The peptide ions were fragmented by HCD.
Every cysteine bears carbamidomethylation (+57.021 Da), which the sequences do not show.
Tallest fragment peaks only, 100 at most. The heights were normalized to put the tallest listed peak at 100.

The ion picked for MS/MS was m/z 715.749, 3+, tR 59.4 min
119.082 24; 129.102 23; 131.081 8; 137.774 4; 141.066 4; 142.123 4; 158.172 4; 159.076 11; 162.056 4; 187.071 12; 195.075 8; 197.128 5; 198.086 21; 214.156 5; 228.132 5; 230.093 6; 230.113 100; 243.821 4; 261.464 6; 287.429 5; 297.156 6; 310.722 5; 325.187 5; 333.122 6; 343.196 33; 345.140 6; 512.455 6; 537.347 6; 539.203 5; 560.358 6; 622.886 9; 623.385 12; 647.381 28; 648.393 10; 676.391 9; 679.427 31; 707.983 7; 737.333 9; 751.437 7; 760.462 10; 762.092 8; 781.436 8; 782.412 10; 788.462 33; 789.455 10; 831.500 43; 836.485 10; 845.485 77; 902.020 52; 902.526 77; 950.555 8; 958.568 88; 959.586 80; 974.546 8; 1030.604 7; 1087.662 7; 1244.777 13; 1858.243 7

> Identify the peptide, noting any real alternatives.
- TQLLNSMLTAIKAISSAVRK (99%)

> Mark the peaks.
- 129.102: y1-H2O
- 131.081: SA-CO internal
- 141.066: SA-H2O internal
- 159.076: SA internal
- 228.132: LN internal
- 230.113: b2
- 325.187: b3-H2O
- 333.122: NSM internal
- 343.196: b3
- 622.886: y12(2+)
- 623.385: y12(2+)+i
- 647.381: y6
- 679.427: y13(2+)
- 760.462: y7
- 788.462: y15(2+)
- 831.500: y8
- 836.485: y16-H2O(2+)
- 845.485: y16(2+)
- 902.020: y17(2+)
- 902.526: y17(2+)+i
- 958.568: y18(2+)
- 959.586: y9

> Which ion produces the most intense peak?
The peak at m/z 230.113 is b2: the first 2 residues (TQ), charge 1+.

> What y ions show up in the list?
y6, y7, y8, y9, y12, y13, y15, y16, y17 and y18.